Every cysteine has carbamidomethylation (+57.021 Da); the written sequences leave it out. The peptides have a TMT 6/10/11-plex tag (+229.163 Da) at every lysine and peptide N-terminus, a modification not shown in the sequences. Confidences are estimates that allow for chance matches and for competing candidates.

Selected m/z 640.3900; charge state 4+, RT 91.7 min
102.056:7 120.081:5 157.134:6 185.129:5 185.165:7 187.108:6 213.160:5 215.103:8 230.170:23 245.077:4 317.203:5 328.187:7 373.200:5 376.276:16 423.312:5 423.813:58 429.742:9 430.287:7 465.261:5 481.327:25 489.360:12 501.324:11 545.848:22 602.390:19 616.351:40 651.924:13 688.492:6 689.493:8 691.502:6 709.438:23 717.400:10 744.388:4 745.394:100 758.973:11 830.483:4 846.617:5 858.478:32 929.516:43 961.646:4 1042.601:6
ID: SLADELALVDVLEDKLK
How sure: confident
Next best: none in contention
Formula: C107[13C]12H203N22[15N]3O35 | Calculated monoisotopic mass: 2557.5187 Da | Intensity explained: 91% | Cleavages seen: 16 of 16 | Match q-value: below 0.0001 | Protein: L-lactate dehydrogenase B chain (Ldhb, P16125) | Residues: 44-60 | Organism: Mus musculus | Precursor neutral mass: 2557.531 Da | Order not shown by the fragments: none
Peak labels: 376.276 y1, 489.360 y2, 846.617 y3, 423.813 y3++, 961.646 y4, 481.327 y4++, 545.848 y5++, 602.390 y6++, 651.924 y7++, 709.438 y8++, 758.973 y9++, 317.203 b1, 430.287 b2, 501.324 b3, 616.351 b4, 745.394 b5, 858.478 b6, 929.516 b7, 1042.601 b8, 717.400 a5, 830.483 a6, 157.134 int LA-CO, 185.129 int LA, 185.165 int LV-CO, 187.108 int VD-CO, 213.160 int LV, 215.103 int VD, 245.077 int DE, 328.187 int LVD, 102.056 imm(E), 230.170 whole tag

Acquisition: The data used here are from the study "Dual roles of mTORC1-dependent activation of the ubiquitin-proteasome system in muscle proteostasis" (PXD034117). Species of origin: Mus musculus. Sample conditions: material: skeletal muscle. Enzymatic digestion was performed using trypsin. Instrument = Q Exactive HF.